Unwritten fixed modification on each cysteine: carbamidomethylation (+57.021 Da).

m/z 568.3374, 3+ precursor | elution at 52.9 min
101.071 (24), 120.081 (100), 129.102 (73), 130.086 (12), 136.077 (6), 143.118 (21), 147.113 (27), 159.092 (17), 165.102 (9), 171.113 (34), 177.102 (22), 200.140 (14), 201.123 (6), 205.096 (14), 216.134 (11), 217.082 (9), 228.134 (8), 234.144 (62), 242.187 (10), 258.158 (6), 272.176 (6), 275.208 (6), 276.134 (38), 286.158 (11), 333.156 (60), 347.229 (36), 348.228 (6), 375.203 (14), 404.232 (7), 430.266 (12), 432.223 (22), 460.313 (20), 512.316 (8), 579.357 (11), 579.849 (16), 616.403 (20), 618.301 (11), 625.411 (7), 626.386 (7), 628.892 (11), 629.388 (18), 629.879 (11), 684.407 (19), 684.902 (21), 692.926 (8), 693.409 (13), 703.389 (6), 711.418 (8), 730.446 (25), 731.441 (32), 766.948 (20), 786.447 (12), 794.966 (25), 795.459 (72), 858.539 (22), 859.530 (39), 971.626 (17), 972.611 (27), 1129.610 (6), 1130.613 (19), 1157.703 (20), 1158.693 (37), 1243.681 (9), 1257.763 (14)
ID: LGFQVWLKN[+0.9840]GVILSK - very likely
Elemental formula: C82H131N19O20
Mass error: +5.0 ppm
Explained intensity: 79%
Bonds covered: 13 of 14
From protein: Transgelin (TAGLN, Q01995)
Protein positions: 50-64
Annotated peaks: imm. F = 120.08, y1-H2O = 129.10, y14^2 = 795.46, y2 = 234.14, internal GFQ = 333.16, y8 = 859.53, internal FQ = 276.13, y10 = 1158.69, y3 = 347.23, b2 = 171.11, y7 = 731.44, y9 = 972.61, y1 = 147.11, imm. Q = 101.07, internal GFQV = 432.22, internal GF-CO = 177.10, a2 = 143.12, y12-NH3^2 = 684.90, y6 = 616.40, y4 = 460.31, y13^2 = 766.95, y12-H2O^2 = 684.41, y11^2 = 629.39, imm. W = 159.09, y10^2 = 579.85, internal GF = 205.10, y11 = 1257.76, internal FQV = 375.20, internal QV-CO = 200.14, y12^2 = 693.41, y1-NH3 = 130.09, y8^2 = 430.27, y14-H2O^2 = 786.45, y2-H2O = 216.13, internal VW = 286.16, internal LK = 242.19, b11 = 1243.68, internal QV = 228.13, internal LS = 201.12

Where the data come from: Taxonomy: Homo sapiens. Proteolytic enzyme: trypsin. The peptide ions were fragmented by HCD.